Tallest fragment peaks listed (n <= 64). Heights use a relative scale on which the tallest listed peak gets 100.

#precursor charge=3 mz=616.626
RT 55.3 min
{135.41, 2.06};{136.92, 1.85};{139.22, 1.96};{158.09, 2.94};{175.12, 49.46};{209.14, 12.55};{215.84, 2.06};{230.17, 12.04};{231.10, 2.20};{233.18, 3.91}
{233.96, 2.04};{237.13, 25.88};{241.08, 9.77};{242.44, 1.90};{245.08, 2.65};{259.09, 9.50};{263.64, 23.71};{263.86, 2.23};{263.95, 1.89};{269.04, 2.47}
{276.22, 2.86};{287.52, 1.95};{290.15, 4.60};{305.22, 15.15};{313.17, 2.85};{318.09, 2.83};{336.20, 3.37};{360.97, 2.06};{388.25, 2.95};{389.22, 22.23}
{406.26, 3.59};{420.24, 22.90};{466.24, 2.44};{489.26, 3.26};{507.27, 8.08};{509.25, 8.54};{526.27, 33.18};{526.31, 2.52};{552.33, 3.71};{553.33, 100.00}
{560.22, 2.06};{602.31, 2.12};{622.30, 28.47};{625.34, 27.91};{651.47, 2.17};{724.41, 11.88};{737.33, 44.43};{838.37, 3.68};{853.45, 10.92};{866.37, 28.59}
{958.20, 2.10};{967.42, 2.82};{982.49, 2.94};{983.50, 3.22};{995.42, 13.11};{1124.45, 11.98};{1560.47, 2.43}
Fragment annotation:
y_1 +R: 175.12
y_2 +D: 290.15
y_3 +V: 389.22
y_4 +H: 526.27
y_4^2: 263.64
y_5 +V: 625.34
y_5^2: 313.17
y_6 +V: 724.41
y_7 +E: 853.45
y_8 +E: 982.49
b_1 +[TMTpro]-D: 420.24
b_2 +S: 507.27
b_3 +D: 622.30
b_4 +D: 737.33
b_5 +E: 866.37
b_6 +E: 995.42
b_7 +E: 1124.45
y_1-NH3: 158.09
y_4-NH3: 509.25
b_2-H2O: 489.26
a_5: 838.37
a_6: 967.42
int. VH-CO: 209.14
int. EE-CO: 231.10
int. VH: 237.13
int. EE-H2O: 241.08
int. DE: 245.08
int. EE: 259.09
int. SDD: 318.09
int. VVH: 336.20
cleaved tag: 305.22
y_8 iso1: 983.50
Ranking:
#1 [TMTpro]-DSDDEEEVVHVDR | 0.99
Molecular formula: C69[13C]7H119N19[15N]2O32
Explained intensity: 73%
Backbone bonds with an ion: 12 of 12
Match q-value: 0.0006
Protein: Syntaxin-1B (Stx1b, P61265)
Organism: Rattus norvegicus

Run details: Sample organism: Rattus norvegicus. The protease here was trypsin. Mass spectrometer: Orbitrap Fusion. Fragmentation method: HCD.